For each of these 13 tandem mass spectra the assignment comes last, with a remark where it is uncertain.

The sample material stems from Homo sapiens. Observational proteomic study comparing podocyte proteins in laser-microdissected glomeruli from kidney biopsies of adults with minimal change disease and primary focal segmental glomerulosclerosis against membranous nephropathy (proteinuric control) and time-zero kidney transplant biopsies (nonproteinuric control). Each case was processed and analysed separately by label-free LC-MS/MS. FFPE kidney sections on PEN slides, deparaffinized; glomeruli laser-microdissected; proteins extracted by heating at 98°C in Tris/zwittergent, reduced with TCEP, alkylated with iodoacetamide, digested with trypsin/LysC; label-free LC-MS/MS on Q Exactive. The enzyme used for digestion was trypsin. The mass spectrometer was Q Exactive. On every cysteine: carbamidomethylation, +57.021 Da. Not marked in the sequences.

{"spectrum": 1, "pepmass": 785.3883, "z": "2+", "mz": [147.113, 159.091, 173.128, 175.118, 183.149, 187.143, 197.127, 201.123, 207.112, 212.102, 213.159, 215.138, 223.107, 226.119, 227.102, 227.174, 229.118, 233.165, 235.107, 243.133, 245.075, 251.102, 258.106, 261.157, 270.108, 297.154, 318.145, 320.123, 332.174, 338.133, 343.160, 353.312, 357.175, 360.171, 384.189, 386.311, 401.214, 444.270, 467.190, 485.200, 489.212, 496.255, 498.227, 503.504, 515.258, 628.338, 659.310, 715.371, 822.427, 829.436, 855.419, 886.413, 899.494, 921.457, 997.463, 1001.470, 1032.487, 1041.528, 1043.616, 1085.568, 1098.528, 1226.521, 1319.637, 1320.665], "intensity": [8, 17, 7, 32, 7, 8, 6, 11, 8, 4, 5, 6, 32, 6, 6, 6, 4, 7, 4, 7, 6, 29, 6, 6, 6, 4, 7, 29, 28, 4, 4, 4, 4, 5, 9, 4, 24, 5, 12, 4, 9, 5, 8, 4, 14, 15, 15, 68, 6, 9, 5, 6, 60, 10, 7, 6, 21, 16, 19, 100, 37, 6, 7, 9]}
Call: SYSFWLASLNPER
Confidence in the match: 99%
PTMs: none; Order not shown by the fragments: S1-Y2, L6-A7, P11-E12
Peaks accounted for:
159.09  immonium W
173.13  internal SL-CO
175.12  y1
201.12  internal SL
207.11  internal SF-CO
212.10  internal NP
223.11  a2
227.10  internal PE
235.11  internal SF
251.10  b2
320.12  b3-H2O
338.13  b3
384.19  y3-NH3
401.21  y3
467.19  b4-H2O
485.20  b4
498.23  y4-NH3
515.26  y4
628.34  y5
715.37  y6
899.49  y8
1085.57  y9

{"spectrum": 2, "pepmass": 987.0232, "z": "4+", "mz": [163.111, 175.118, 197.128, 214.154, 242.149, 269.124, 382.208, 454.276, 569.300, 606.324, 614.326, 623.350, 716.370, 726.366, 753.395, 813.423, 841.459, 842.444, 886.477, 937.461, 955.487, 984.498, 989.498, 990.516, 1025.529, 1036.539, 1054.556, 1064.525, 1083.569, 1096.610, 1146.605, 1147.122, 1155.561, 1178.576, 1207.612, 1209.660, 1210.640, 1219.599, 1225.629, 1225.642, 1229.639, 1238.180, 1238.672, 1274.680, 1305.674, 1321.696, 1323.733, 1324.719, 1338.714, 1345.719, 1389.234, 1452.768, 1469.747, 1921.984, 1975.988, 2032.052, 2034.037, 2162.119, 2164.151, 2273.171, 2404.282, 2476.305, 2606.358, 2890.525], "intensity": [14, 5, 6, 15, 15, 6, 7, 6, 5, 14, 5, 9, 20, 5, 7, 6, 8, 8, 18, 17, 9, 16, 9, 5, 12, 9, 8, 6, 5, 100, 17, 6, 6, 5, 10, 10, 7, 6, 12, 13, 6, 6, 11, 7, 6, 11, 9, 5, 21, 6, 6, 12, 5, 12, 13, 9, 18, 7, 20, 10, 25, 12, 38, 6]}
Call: QLPGNIFANVNGLMAIQ(+0.98)LQNNQLENLPLGIFDHLGK
Confidence in the match: 55%
Lower-ranked matches: QLPGNIFANVNGLMAIQLQNN(+0.98)QLENLPLGIFDHLGK - 10%; QLPGNIFANVNGLMAIQLQN(+0.98)NQLENLPLGIFDHLGK - 10%
Peaks accounted for for the leading candidate:
214.15  a2
242.15  b2
269.12  internal PGN
382.21  internal LPGN
454.28  y4
569.30  y5
606.32  b6-NH3
623.35  b6
716.37  y6
753.40  b7-NH3
841.46  b8
886.48  y8
955.49  b9
1025.53  y18++
1036.54  b10-H2O
1054.56  b10
1096.61  y10
1146.61  y20++
1207.61  b12-H2O
1225.63  b12
1229.64  y22-H2O++
1238.67  y22++
1321.70  b13-NH3
1323.73  y12
1338.71  b13
1389.23  y25++
1452.77  y13
1469.75  b14
1921.98  y17
2032.05  y18-H2O
2476.31  y22

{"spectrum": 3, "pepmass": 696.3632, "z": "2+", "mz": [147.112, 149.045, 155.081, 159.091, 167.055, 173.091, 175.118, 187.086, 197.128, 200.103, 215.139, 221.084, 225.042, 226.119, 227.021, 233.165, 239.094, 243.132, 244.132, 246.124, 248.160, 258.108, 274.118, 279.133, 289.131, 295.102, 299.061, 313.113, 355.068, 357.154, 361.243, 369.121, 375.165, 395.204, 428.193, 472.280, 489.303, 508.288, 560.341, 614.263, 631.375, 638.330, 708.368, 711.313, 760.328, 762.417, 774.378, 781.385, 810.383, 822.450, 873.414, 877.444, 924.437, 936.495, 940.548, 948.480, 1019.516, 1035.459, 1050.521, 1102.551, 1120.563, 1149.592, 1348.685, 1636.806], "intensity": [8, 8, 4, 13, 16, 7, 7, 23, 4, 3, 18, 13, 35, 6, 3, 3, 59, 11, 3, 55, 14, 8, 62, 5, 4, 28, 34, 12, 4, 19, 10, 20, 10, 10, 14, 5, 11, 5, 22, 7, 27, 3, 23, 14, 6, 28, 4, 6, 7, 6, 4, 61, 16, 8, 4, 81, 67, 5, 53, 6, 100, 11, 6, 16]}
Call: ELVNN(+0.98)LAEIYGR
Confidence in the match: 60%
Lower-ranked matches: ELVN(+0.98)NLAEIYGR - 5%
Peaks accounted for for the leading candidate:
175.12  y1
215.14  a2
243.13  b2
395.20  y3
508.29  y4
708.37  y6
1050.52  y9
1149.59  y10

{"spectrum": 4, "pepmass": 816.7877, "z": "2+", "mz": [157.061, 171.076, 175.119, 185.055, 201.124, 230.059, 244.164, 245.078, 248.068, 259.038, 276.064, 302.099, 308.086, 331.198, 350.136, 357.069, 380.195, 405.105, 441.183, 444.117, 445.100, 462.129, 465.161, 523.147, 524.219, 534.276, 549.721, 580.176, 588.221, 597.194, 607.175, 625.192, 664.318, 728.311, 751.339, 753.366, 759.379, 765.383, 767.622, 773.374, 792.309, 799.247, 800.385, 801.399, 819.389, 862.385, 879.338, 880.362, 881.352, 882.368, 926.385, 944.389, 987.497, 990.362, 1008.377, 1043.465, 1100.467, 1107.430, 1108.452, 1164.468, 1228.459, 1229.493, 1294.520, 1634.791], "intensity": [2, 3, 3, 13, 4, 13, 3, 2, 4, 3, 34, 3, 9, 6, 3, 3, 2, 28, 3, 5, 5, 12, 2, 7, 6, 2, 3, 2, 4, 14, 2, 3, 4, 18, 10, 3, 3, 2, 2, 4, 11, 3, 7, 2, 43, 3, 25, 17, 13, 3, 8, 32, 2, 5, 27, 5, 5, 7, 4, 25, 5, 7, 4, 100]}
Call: CDEGYESGFM(+15.99)MM(+31.99)K
Confidence in the match: 45%
Lower-ranked matches: CDEGYESGFM(+15.99)M(+31.99)MK - 40%
Peaks accounted for for the leading candidate:
248.07  a2
276.06  b2
302.10  internal DEG
350.14  internal EGY
405.11  b3
441.18  y3
444.12  b4-H2O
462.13  b4
465.16  internal DEGY
524.22  y4-CH4SO
588.22  y4
597.19  a5
607.18  b5-H2O
625.19  b5
728.31  y6-CH4SO
792.31  y6
879.34  y7
944.39  y8-CH4SO
990.36  y8-H2O
1008.38  y8
1164.47  y10-CH4SO
1228.46  y10

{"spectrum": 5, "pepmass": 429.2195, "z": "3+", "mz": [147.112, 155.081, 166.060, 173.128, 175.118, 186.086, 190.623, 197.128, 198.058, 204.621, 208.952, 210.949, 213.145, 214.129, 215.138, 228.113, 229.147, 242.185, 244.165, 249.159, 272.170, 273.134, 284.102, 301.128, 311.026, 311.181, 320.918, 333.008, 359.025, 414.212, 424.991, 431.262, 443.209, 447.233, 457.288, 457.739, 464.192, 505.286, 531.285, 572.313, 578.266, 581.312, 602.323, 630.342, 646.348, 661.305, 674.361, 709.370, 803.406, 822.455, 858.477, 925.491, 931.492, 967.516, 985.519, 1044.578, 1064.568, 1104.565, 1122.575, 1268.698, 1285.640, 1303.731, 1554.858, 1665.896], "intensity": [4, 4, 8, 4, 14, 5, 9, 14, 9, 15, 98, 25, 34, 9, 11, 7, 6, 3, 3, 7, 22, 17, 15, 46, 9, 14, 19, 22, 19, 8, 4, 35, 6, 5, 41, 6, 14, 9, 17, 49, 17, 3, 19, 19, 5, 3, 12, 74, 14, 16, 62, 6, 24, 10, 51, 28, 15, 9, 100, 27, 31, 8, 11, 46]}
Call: YHYIHN(+0.98)GKPR
Confidence in the match: 99%
PTMs: deamidation on N6; Order not shown by the fragments: G7-K8
Peaks accounted for:
175.12  y1
229.15  y4++
272.17  y2
273.13  a2
301.13  b2
414.21  internal HYI
457.29  y4
464.19  b3
572.31  y5
709.37  y6
822.46  y7
985.52  y8
1122.58  y9
1285.64  precursor

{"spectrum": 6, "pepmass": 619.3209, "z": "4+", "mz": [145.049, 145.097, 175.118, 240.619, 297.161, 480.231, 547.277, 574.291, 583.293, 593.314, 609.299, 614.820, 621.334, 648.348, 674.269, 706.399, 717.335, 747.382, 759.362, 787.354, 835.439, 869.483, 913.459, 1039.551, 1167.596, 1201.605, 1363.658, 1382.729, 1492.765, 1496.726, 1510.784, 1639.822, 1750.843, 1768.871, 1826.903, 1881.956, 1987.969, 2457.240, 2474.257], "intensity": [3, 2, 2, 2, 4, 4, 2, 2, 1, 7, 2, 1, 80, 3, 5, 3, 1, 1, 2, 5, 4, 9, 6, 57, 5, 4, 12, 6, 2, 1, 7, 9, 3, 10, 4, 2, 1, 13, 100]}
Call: HVIN(+0.98)SAAAQMEDKKPFILSSMR
Confidence in the match: 25%
Lower-ranked matches: HVINSAAAQMEDKKPFILSSMR at M+1 - 20%
Peaks accounted for for the leading candidate:
175.12  y1
240.62  y4++
297.16  y5++
480.23  y4
593.31  y5
614.82  precursor-H2O++++
706.40  y6
747.38  b8-H2O
835.44  y7-H2O
1750.84  b16-H2O
1768.87  b16
1881.96  b17

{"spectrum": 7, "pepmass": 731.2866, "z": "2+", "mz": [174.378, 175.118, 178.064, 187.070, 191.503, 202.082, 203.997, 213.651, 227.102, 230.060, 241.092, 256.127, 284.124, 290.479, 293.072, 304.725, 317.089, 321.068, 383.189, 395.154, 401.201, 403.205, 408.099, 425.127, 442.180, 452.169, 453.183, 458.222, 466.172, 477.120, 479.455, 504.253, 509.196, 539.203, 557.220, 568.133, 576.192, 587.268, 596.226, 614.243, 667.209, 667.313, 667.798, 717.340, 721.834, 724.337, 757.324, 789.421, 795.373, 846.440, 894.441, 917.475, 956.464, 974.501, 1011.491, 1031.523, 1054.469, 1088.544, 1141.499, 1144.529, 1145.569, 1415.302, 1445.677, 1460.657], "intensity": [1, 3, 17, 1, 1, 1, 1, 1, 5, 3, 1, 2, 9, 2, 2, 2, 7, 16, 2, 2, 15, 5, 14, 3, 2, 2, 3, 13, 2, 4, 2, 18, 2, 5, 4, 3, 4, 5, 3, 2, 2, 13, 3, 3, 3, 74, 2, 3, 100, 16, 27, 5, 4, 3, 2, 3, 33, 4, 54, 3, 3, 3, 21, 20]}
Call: CCSCVAGYTGNGR
Confidence in the match: 99%
PTMs: only the fixed ones; Order not shown by the fragments: G10-G12
Peaks accounted for:
175.12  y1
293.07  a2
321.07  b2
403.21  y4
408.10  b3
504.25  y5
568.13  b4
667.21  b5
667.31  y6
724.34  y7
795.37  y8
894.44  y9
1054.47  y10
1141.50  y11

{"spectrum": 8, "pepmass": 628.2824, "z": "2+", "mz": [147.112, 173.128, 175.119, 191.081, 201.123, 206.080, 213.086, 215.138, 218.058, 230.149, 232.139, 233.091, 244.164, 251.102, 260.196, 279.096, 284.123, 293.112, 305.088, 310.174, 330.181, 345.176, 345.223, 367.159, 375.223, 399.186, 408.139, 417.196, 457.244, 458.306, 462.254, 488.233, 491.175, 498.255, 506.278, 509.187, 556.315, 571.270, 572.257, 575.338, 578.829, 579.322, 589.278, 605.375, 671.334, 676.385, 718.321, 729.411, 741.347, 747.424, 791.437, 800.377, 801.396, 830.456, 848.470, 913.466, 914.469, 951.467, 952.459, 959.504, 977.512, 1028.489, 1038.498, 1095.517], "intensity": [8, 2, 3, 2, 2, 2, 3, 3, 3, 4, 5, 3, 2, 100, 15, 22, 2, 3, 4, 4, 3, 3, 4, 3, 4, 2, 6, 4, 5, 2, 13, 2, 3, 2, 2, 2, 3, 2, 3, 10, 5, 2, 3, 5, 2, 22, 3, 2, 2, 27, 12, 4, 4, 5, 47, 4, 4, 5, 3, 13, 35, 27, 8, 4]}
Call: CGSCGEFIIGR
Confidence in the match: 90%
PTMs: only the fixed ones; Order not shown by the fragments: G5-E6
Peaks accounted for:
175.12  y1
218.06  b2
232.14  y2
305.09  b3
345.22  y3
458.31  y4
605.38  y5
791.44  y7
951.47  y8
1038.50  y9
1095.52  y10

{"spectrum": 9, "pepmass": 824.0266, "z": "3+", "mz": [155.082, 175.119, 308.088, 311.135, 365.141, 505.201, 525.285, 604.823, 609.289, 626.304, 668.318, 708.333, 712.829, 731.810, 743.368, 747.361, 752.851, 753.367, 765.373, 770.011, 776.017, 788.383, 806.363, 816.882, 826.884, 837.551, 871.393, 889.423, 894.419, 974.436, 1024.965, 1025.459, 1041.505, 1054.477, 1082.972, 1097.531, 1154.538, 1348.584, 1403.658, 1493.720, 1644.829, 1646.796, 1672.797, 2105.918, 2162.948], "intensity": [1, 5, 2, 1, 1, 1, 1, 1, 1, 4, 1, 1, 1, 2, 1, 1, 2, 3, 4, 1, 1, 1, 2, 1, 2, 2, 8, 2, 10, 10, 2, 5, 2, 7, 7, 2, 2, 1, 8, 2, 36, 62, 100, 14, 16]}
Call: GSYGGTCDPATGQCSCRPGVGGLR
Confidence in the match: 90%
PTMs: only the fixed ones; Order not shown by the fragments: G1-Y3, G12-L23
Peaks accounted for:
155.08  internal PG
175.12  y1
365.14  b4
505.20  b6-H2O
752.85  y14++
788.38  y15++
894.42  y17++
974.44  y18++
1024.97  y19++
1403.66  y13
1672.80  y16
2105.92  y20
2162.95  y21

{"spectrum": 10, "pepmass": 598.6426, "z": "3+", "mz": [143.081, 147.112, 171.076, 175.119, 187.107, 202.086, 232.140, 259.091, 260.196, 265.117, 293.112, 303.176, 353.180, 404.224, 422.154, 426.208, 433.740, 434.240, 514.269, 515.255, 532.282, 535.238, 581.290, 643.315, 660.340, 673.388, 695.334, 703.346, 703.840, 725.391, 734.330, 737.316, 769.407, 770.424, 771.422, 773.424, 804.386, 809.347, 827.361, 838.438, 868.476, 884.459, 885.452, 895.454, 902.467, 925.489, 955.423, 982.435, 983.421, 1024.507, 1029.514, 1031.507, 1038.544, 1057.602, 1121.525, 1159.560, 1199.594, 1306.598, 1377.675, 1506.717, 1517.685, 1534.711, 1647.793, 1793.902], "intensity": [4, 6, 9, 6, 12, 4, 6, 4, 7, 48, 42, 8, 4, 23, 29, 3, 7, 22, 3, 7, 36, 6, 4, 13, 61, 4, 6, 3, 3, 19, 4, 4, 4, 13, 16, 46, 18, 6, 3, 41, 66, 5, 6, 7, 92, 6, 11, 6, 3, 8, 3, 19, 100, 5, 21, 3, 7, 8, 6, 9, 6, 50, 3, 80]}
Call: no peptide assigned

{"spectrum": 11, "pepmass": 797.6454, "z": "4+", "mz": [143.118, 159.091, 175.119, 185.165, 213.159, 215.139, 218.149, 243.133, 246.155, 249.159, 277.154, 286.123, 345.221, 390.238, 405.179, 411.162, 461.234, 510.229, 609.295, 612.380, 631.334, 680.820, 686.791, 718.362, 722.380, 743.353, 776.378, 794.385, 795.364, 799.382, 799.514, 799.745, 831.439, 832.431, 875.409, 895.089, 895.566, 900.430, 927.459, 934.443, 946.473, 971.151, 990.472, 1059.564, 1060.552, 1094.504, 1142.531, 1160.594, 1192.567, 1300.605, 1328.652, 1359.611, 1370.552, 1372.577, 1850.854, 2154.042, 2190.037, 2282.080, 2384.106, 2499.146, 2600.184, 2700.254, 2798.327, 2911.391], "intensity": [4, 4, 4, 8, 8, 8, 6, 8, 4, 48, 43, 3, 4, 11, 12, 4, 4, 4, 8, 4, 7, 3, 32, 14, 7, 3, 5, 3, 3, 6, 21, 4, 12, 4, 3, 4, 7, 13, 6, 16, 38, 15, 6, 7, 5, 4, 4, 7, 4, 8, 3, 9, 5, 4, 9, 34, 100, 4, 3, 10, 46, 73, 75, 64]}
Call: YLIVVTDGHPLEGYK(+14.02)EPCGGLEDAVNEAK
Confidence in the match: 70%
Lower-ranked matches: YLIVVTDGHPLEGYKE(+14.02)PCGGLEDAVNEAK - 15%
Peaks accounted for for the leading candidate:
185.17  internal IV-CO
213.16  internal IV
215.14  internal LE-CO
218.15  y2
243.13  internal LE
249.16  a2
277.15  b2
390.24  b3
411.16  internal TDGH
461.23  y4
631.33  y6
776.38  y21+++
795.36  y22+++
875.41  y8
900.43  y25+++
971.15  y27+++
990.47  y18++
1192.57  y22++
1300.61  y24++
1359.61  y13
1850.85  y17
2190.04  y20
2384.11  y22
2499.15  y23
2600.18  y24
2798.33  y26
2911.39  y27

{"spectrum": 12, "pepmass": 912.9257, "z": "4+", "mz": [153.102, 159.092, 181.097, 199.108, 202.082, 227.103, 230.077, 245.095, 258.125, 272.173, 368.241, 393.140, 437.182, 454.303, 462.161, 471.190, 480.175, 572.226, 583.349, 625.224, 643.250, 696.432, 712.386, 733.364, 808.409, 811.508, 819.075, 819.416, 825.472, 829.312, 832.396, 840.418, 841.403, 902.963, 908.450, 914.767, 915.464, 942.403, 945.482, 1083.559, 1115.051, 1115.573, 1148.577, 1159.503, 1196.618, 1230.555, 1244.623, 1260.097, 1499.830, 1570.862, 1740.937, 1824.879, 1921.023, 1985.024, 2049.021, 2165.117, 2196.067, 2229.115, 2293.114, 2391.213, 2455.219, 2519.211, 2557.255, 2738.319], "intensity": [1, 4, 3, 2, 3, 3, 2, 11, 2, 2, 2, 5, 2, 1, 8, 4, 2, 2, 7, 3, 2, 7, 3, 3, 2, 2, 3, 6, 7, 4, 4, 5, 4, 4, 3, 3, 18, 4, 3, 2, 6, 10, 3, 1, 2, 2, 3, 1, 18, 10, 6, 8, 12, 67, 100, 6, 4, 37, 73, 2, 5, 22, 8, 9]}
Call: NDYSYWLSTPEPMPM(+31.99)SM(+15.99)APITGENIRPFISR
Confidence in the match: 25%
Lower-ranked matches: NDYSYWLSTPEPM(+31.99)PMSM(+15.99)APITGENIRPFISR - 10%
Peaks accounted for for the leading candidate:
159.09  immonium W
202.08  a2
230.08  b2
393.14  b3
437.18  internal SYW
462.16  b4-H2O
480.18  b4
625.22  b5-H2O
829.31  b6
840.42  y22+++
902.96  y16++
942.40  b7
1260.10  y22++
1499.83  y13
1570.86  y14
1740.94  y16-CH4SO
2196.07  y19
2229.12  y20-CH4SO
2293.11  y20
2455.22  y22-CH4SO
2519.21  y22

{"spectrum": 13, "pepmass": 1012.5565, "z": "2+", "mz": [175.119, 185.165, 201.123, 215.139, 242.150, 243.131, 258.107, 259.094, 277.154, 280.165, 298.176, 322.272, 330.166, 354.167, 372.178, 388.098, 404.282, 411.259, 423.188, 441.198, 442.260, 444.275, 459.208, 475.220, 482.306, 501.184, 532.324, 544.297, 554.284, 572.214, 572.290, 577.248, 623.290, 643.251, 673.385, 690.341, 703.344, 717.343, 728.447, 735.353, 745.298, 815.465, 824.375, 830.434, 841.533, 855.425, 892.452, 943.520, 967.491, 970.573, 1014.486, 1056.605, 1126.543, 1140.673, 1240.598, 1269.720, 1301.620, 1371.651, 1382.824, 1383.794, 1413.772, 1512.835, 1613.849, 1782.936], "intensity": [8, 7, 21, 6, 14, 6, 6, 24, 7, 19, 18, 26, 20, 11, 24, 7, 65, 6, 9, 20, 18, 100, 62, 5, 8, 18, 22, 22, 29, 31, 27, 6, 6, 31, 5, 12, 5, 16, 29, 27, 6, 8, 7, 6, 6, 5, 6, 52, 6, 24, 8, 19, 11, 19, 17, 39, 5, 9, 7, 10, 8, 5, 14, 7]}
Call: LQEAAELEAVELPVPIRF
Confidence in the match: 90%
PTMs: none; Order not shown by the fragments: L1-Q2, E3-L7, A9-V10, P13-V14, P15-F18
Peaks accounted for:
242.15  b2
354.17  b3-NH3
532.32  y4
728.45  y6
841.53  y7
970.57  y8
1140.67  y10
1269.72  y11